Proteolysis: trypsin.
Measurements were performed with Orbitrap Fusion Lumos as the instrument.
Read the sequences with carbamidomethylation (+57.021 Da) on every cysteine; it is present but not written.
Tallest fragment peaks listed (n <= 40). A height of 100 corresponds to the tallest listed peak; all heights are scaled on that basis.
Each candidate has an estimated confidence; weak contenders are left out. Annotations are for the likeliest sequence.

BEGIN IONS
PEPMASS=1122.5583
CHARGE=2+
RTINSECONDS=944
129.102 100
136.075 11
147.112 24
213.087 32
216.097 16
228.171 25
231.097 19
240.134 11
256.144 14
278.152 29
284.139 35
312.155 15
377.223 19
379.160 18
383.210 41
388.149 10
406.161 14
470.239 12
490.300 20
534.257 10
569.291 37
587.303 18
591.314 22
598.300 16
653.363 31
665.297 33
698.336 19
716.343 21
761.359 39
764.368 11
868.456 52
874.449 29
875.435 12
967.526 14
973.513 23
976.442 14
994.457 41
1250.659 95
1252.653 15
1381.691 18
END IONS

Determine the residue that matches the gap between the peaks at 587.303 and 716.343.
They sit 129.040 apart, and that matches glutamate (E) (residue mass 129.043).

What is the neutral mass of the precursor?
Subtract 1.00728 from the m/z and multiply the result by 2: 2243.102 Da.

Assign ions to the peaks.
y1-H2O 129.102
imm. Y 136.075
y1 147.112
b2-H2O 213.087
SQ internal 216.097
VK internal 228.171
b2 231.097
PW-CO internal 256.144
y2 278.152
PW internal 284.139
b3-H2O 312.155
y3 377.223
SQY internal 379.160
PWV internal 383.210
EEF-H2O internal 388.149
EEF internal 406.161
PWVS internal 470.239
y4 490.300
KEEF internal 534.257
b5-H2O 569.291
b5 587.303
PWVSQ internal 598.300
y5 653.363
b6-H2O 698.336
b6 716.343
PWVSQY internal 761.359
y7 868.456
y8 967.526
b8-H2O 976.442
b8 994.457
y10 1250.659
y11 1381.691

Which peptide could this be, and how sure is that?
ETVKEEFMPWVSQYLVMK
Confidence in the match: secure

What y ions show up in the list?
y1, y2, y3, y4, y5, y7, y8, y10 and y11.